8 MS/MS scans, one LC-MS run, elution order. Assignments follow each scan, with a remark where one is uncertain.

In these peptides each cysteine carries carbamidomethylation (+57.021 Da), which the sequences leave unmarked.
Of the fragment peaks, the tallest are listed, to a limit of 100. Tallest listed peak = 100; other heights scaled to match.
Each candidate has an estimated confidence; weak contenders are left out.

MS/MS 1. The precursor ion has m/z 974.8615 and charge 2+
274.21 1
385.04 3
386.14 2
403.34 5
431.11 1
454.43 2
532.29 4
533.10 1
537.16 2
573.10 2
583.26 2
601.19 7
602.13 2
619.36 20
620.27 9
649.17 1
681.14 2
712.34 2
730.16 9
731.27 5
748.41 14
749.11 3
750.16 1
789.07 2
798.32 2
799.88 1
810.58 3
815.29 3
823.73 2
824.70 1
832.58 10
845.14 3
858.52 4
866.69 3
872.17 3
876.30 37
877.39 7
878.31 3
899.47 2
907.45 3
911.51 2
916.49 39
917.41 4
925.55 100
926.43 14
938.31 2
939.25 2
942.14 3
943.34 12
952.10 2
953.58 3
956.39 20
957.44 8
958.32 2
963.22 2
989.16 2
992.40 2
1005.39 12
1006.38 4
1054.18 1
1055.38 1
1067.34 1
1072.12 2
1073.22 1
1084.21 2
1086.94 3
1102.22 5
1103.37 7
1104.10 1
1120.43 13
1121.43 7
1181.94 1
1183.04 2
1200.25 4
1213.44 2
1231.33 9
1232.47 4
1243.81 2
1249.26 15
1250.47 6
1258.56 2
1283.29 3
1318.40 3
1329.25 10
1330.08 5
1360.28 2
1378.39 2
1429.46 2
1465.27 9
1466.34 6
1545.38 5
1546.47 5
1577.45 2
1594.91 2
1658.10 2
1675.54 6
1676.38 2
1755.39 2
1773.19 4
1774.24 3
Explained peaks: 385.04 [b4-H3PO4] | 403.34 [y3] | 532.29 [y4] | 533.10 [y4 iso1] | 619.36 [y5] | 620.27 [y5 iso1] | 681.14 [b6-H2O] | 730.16 [b7-H3PO4] | 748.41 [y6] | 832.58 [y14-H3PO4++] | 845.14 [b8-H3PO4] | 876.30 [y7] | 877.39 [y7 iso1] | 925.55 [precursor-H3PO4++] | 943.34 [b8] | 1005.39 [y8] | 1006.38 [y8 iso1] | 1072.12 [b9] | 1073.22 [b9 iso1] | 1103.37 [y9-NH3] | 1120.43 [y9] | 1121.43 [y9 iso1] | 1200.25 [b10] | 1231.33 [b11-H3PO4] | 1249.26 [y10] | 1318.40 [b12-H3PO4] | 1329.25 [b11] | 1330.08 [b11 iso1] | 1378.39 [y11] | 1465.27 [y12] | 1466.34 [y12 iso1] | 1545.38 [b13] | 1546.47 [b13 iso1] | 1675.54 [b15-H3PO4] | 1676.38 [b15-H3PO4 iso1] | 1755.39 [b15-H2O]
Rank 1: ADS[Phospho]ESEEDEQESEEVR via the M+1 peak
Match confidence: 95%
Also possible: none found

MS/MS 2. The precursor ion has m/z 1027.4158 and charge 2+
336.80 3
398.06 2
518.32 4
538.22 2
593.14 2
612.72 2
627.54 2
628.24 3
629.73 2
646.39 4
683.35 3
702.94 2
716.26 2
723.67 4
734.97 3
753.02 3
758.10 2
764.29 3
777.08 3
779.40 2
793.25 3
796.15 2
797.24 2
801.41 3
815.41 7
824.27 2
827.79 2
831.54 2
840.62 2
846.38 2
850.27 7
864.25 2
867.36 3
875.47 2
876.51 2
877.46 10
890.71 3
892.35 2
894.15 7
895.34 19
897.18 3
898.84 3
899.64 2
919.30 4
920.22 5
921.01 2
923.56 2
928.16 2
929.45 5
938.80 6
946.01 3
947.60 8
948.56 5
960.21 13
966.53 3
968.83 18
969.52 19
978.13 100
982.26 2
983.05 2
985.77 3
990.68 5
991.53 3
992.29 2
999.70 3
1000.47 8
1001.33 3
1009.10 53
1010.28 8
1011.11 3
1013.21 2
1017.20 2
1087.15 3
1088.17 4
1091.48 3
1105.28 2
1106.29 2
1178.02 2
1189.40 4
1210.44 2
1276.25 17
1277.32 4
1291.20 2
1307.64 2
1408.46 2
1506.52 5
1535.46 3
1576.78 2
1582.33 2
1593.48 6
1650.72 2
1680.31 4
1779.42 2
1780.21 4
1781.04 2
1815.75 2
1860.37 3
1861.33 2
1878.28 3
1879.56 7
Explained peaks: 628.24 [y5-H2O] | 793.25 [y6] | 797.24 [y14++] | 846.38 [b9-H2O] | 850.27 [y7] | 864.25 [b9] | 898.84 [y17-H3PO4++] | 919.30 [y8-H3PO4] | 978.13 [precursor-H3PO4++] | 1017.20 [y8] | 1091.48 [y10-H3PO4] | 1105.28 [b12-H3PO4] | 1189.40 [y10] | 1276.25 [y11] | 1277.32 [y11 iso1] | 1408.46 [y13-H3PO4] | 1506.52 [y13] | 1535.46 [b15] | 1593.48 [y14] | 1779.42 [b17]
Rank 1: SATLSSTESTAS[Phospho]GM[Oxidation]QDEVR via the M+1 peak
Match confidence: 90%
Also possible: none found

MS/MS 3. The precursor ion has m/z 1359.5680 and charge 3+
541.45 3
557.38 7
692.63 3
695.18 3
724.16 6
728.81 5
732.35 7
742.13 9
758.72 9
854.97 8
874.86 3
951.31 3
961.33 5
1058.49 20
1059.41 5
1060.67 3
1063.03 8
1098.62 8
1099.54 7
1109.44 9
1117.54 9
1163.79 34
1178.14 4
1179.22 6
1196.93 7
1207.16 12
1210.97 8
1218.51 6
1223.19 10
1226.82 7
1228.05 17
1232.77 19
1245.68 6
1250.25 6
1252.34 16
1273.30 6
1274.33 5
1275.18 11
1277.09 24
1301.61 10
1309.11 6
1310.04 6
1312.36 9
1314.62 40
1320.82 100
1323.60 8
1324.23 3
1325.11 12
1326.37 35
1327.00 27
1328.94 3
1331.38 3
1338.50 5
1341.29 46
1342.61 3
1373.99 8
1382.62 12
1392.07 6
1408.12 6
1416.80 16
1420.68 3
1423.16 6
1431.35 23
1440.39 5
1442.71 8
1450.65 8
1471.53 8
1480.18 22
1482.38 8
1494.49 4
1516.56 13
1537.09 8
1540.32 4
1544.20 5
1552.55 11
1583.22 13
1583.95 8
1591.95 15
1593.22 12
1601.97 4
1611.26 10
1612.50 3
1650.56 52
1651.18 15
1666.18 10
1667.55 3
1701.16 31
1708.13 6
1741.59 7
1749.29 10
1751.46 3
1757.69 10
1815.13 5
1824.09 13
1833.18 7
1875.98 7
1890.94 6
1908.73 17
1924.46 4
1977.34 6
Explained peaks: 557.38 [y5] | 1058.49 [y10] | 1059.41 [y10 iso1] | 1117.54 [b20-H3PO4++] | 1163.79 [y22++] | 1179.22 [y23-H3PO4++] | 1228.05 [y23++] | 1232.77 [y12] | 1314.62 [y13-NH3 or a12] | 1323.60 [b24-H3PO4++] | 1326.37 [precursor-H3PO4+++] | 1342.61 [b12] | 1382.62 [y26-H3PO4++] | 1416.80 [b26-H3PO4++] | 1431.35 [y27-H3PO4++ or y26++] | 1442.71 [y14-H2O] | 1480.18 [y27++] | 1537.09 [y28++] | 1552.55 [b29-H3PO4++ or y29-H3PO4++] | 1650.56 [y30++] | 1701.16 [y31++] | 1908.73 [b35++]
Rank 1: SNQDTETPENPET[Phospho]PEGSEKT[Phospho]PDAEVSSPSESTPAELK via the M+2 peak
Match confidence: 55%
Also possible: SNQDTETPENPET[Phospho]PEGS[Phospho]EKTPDAEVSSPSESTPAELK via the M+2 peak, probability 15%; SNQDTETPENPET[Phospho]PEGSEKTPDAEVSS[Phospho]PSESTPAELK via the M+2 peak, probability 5%; SNQDTETPEN[Deamidated]PET[Phospho]PEGSEKTPDAEVS[Phospho]SPSESTPAELK via the M+1 peak, probability 5%

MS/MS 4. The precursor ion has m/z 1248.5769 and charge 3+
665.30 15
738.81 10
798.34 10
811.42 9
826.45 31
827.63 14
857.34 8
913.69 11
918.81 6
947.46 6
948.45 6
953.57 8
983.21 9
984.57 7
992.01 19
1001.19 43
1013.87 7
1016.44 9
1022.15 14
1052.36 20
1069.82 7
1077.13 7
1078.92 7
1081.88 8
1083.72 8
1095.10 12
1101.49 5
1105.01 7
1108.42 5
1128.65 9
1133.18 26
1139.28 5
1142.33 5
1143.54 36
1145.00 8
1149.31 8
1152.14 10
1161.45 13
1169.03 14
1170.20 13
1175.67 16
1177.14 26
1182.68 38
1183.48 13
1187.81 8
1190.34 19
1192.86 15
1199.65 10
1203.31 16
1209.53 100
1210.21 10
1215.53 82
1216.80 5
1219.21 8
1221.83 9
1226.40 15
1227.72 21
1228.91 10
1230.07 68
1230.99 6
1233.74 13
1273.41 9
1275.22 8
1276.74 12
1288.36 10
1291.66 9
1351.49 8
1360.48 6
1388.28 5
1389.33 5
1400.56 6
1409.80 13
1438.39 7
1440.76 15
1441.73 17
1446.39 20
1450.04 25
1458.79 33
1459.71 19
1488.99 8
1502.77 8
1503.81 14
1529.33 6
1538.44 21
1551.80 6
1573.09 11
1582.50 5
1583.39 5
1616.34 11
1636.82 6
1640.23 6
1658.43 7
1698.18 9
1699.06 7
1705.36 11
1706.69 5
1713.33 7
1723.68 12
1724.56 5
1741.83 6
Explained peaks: 826.45 [y8] | 827.63 [y8 iso1] | 1001.19 [y20++] | 1095.10 [y22++] | 1143.54 [y23++] | 1169.03 [b22++] | 1177.14 [b23-H3PO4++] | 1215.53 [precursor-H3PO4+++] | 1226.40 [b23++] | 1227.72 [b24-H3PO4++] | 1276.74 [b24++] | 1291.66 [y13] | 1458.79 [b28++] | 1502.77 [y15] | 1698.18 [y33++] | 1723.68 [b16-H2O] | 1724.56 [b16-H2O iso1]
Rank 1: MSQPGS[Phospho]PS[Phospho]PKTPTPSTPGDTQPNTPAPVPPAEDGIK via the M+2 peak
Match confidence: 30%
Also possible: MSQPGS[Phospho]PSPKT[Phospho]PTPSTPGDTQPNTPAPVPPAEDGIK via the M+2 peak, probability 15%; MSQPGSPS[Phospho]PKT[Phospho]PTPSTPGDTQPNTPAPVPPAEDGIK via the M+2 peak, probability 15%; MS[Phospho]QPGSPS[Phospho]PKTPTPSTPGDTQPNTPAPVPPAEDGIK via the M+2 peak, probability 5%
The fragments leave the site open.

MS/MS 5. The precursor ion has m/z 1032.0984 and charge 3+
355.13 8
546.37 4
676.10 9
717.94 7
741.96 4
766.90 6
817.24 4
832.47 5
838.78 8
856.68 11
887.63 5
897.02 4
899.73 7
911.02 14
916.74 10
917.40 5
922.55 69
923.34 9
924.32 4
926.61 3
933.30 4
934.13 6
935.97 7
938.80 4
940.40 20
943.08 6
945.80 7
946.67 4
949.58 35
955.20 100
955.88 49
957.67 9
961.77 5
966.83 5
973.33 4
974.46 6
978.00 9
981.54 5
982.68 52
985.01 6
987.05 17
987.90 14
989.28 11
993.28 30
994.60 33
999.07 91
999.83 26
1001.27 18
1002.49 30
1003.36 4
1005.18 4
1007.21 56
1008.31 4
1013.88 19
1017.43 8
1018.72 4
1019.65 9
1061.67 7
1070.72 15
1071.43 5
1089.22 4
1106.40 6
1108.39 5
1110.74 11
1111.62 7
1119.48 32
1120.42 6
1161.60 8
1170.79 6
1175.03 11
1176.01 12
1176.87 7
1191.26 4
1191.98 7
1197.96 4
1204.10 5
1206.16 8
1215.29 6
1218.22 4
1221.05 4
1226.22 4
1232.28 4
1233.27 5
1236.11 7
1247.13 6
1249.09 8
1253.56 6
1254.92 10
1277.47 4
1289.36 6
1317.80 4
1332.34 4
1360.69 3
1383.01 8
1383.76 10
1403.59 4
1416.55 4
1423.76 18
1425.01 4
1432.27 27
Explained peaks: 546.37 [y5] | 717.94 [y13-H3PO4++] | 766.90 [y13++] | 832.47 [y15-H3PO4++] | 897.02 [y16-H3PO4++] | 922.55 [y25-H3PO4+++ or y24+++] | 955.20 [y25+++] | 994.60 [y17++] | 999.07 [precursor-H3PO4+++] | 1002.49 [b9-NH3] | 1003.36 [b9-NH3 iso1] | 1017.43 [y10-H3PO4] | 1019.65 [b9] | 1070.72 [y19-H3PO4++] | 1106.40 [b10] | 1119.48 [y19++] | 1176.01 [y20++] | 1206.16 [y22-H3PO4++] | 1254.92 [y22++] | 1383.76 [y24++] | 1416.55 [b25++] | 1432.27 [y25++]
Rank 1: TEPEQGTLYSPEQTS[Phospho]LHESEGS[Phospho]LGNSR via the M+1 peak
Match confidence: 50%
Also possible: TEPEQGTLYSPEQTSLHES[Phospho]EGS[Phospho]LGNSR via the M+1 peak, probability 20%; TEPEQGTLYSPEQTS[Phospho]LHESEGSLGNS[Phospho]R via the M+1 peak, probability 10%; TEPEQGTLYSPEQTS[Phospho]LHES[Phospho]EGSLGNSR via the M+1 peak, probability 5%
The fragments leave the site open.

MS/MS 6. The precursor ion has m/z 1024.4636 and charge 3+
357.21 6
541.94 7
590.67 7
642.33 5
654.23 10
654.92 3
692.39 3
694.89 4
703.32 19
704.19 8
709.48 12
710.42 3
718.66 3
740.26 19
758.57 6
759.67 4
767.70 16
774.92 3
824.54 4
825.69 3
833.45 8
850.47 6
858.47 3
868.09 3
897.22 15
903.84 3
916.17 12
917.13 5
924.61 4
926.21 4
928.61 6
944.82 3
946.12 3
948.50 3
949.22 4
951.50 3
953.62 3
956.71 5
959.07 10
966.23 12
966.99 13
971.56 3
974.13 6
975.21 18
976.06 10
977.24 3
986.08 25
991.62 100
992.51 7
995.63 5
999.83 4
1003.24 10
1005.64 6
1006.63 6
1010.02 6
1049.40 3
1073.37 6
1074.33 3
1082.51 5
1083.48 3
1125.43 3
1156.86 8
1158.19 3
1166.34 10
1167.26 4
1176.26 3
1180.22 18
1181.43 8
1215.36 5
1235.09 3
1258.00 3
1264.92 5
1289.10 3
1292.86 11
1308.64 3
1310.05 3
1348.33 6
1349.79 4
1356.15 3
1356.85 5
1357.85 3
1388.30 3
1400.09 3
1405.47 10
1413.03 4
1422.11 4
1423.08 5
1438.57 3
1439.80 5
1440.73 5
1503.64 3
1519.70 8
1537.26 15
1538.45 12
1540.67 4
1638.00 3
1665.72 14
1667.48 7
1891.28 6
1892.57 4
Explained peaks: 642.33 [y6-H3PO4] | 654.23 [y12-H3PO4++] | 703.32 [y12++] | 740.26 [y6] | 767.70 [y13++] | 774.92 [y14-H3PO4++] | 868.09 [y7] | 897.22 [b17-H3PO4++] | 916.17 [y16++] | 986.08 [y26+++ or b18-NH3++] | 991.62 [precursor-H3PO4+++] | 1073.37 [b10] | 1074.33 [b10 iso1] | 1082.51 [y10-H3PO4] | 1166.34 [b21++] | 1180.22 [y10] | 1292.86 [y23++] | 1356.15 [b25-H3PO4++] | 1405.47 [y12] | 1422.11 [y25++] | 1665.72 [b15]
Rank 1: NLEEGGSMRVS[Phospho]PSIQPQPQSQPTS[Phospho]LSR via the M+1 peak
Match confidence: 45%
Also possible: NLEEGGSMRVS[Phospho]PSIQPQPQSQPTSLS[Phospho]R via the M+1 peak, probability 20%; NLEEGGSMRVS[Phospho]PSIQPQPQSQPT[Phospho]SLSR via the M+1 peak, probability 20%
The fragments leave the site open.

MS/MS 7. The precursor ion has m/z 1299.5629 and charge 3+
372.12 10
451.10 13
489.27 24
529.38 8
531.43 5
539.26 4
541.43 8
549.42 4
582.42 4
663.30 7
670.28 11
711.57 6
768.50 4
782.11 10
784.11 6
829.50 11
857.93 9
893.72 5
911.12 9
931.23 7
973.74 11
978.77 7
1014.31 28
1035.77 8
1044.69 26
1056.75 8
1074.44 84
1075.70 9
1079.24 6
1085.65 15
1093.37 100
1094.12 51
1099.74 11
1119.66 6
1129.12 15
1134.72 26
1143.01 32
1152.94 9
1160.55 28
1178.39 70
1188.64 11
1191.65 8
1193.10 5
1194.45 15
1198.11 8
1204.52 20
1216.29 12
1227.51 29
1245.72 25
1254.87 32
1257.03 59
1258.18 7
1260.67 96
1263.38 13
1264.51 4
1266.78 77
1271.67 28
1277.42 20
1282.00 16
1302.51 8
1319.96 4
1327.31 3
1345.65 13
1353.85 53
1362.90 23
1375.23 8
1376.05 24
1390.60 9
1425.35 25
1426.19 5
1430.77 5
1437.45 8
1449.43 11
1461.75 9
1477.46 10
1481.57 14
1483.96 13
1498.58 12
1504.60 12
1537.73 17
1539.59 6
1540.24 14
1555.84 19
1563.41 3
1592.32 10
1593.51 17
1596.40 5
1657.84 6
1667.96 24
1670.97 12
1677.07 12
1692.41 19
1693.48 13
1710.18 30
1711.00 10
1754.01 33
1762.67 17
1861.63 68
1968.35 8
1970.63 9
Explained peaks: 489.27 [y10++] | 539.26 [y5-NH3] | 670.28 [y7] | 1044.69 [y22-H3PO4++ or y21++] | 1056.75 [b18++] | 1074.44 [y11] | 1075.70 [y31+++] | 1093.37 [y22++] | 1143.01 [y23++] | 1178.39 [y24++] | 1266.78 [precursor-H3PO4+++] | 1271.67 [y25++] | 1319.96 [y26++] | 1345.65 [y14] | 1362.90 [b26-H3PO4++] | 1375.23 [y27-H2O++] | 1539.59 [y30-H2O++] | 1593.51 [b31-H3PO4++ or b14-H2O] | 1667.96 [y32-H2O++] | 1670.97 [b32++] | 1677.07 [y32++] | 1762.67 [b35-H3PO4++] | 1861.63 [b36++]
Rank 1: ESPDDQQEAEQPWAVPS[Phospho]HAGGSS[Phospho]PSSPPPLGGNAPVR via the M+1 peak
Match confidence: 30%
Also possible: ESPDDQQEAEQPWAVPSHAGGSS[Phospho]PSS[Phospho]PPPLGGNAPVR via the M+1 peak, probability 20%; ESPDDQQEAEQPWAVPSHAGGS[Phospho]S[Phospho]PSSPPPLGGNAPVR via the M+1 peak, probability 15%; ESPDDQQEAEQPWAVPS[Phospho]HAGGS[Phospho]SPSSPPPLGGNAPVR via the M+1 peak, probability 5%
The fragments leave the site open.

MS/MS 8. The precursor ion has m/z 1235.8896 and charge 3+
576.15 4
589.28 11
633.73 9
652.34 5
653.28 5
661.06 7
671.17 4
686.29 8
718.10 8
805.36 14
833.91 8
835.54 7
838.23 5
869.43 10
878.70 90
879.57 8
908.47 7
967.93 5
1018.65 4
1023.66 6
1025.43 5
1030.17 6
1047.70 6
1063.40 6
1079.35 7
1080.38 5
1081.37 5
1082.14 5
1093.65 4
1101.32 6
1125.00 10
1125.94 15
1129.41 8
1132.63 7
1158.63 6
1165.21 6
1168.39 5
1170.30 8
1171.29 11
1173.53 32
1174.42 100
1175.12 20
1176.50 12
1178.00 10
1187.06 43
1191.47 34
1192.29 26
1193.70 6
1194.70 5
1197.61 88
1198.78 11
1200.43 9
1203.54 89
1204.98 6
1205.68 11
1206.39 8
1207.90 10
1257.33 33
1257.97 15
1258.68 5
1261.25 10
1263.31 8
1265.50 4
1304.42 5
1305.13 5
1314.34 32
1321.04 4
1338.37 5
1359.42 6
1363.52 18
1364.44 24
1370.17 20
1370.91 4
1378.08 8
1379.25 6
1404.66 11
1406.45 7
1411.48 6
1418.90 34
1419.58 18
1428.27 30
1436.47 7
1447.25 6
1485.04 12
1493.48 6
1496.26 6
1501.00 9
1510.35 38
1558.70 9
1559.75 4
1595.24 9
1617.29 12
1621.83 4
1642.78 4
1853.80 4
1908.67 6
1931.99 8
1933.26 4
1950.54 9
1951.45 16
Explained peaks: 589.28 [y5] | 1023.66 [b20-H3PO4++] | 1125.00 [y21-H3PO4++] | 1125.94 [y20++] | 1158.63 [y10-H2O] | 1174.42 [y21++] | 1176.50 [y10] | 1203.54 [precursor-H3PO4+++] | 1257.97 [y22++] | 1314.34 [y23++ or b24++] | 1363.52 [y24++] | 1364.44 [b26-H3PO4++] | 1378.08 [b25++] | 1404.66 [b26-H2O++] | 1419.58 [y25-NH3++ or y25-H2O++] | 1428.27 [y25++] | 1485.04 [y26++] | 1510.35 [b28-H3PO4++] | 1558.70 [b29-H3PO4++] | 1642.78 [y14-NH3]
Rank 1: YETASDAIEVIS[Phospho]PASS[Phospho]PAPPQ[Deamidated]EKPQAYQPDMVK
Match confidence: 35%
Also possible: YETASDAIEVIS[Phospho]PASS[Phospho]PAPPQEKPQAYQPDMVK via the M+1 peak, probability 25%; YETASDAIEVIS[Phospho]PASS[Phospho]PAPPQEKPQ[Deamidated]AYQPDMVK, probability 10%; YETASDAIEVIS[Phospho]PASS[Phospho]PAPPQEKPQAYQ[Deamidated]PDMVK, probability 10%
Either deamidation, or the instrument picked a heavier isotope.

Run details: Species of origin: Mus musculus. Tissue protein extracts separated by SDS-PAGE (65 µg), gel slices digested in-gel with trypsin; phosphopeptides enriched by SCX fractionation and IMAC; LC-MS/MS on LTQ-Velos-Orbitrap. Digestion of the proteins employed trypsin. Fragment ions were generated by CID. Expect fragment mass errors of up to 0.5 m/z.